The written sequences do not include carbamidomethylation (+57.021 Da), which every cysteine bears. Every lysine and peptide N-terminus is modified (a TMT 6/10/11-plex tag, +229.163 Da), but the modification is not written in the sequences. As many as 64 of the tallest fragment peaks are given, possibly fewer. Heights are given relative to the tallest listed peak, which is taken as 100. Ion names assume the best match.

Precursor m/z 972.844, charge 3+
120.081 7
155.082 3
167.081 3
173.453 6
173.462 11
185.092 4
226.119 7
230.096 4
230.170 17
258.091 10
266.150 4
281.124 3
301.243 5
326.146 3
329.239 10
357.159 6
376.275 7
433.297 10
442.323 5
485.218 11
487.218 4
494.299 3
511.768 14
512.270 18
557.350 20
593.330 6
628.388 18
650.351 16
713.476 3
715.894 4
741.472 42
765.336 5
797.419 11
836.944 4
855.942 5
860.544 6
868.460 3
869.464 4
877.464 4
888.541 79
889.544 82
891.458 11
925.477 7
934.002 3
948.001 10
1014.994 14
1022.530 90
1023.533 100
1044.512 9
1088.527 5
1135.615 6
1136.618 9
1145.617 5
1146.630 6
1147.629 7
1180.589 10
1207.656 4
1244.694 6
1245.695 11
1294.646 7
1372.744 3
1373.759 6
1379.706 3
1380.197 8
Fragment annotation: nothing assigned
Interpretation: not identified

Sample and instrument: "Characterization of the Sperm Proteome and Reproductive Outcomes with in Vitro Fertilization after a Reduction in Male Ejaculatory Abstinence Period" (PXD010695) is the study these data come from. The material is from Homo sapiens. Sample conditions: material: sperm from semen; clinical group: normal. Protein digestion was performed with trypsin. Instrument: Orbitrap Fusion (fragmentation by HCD).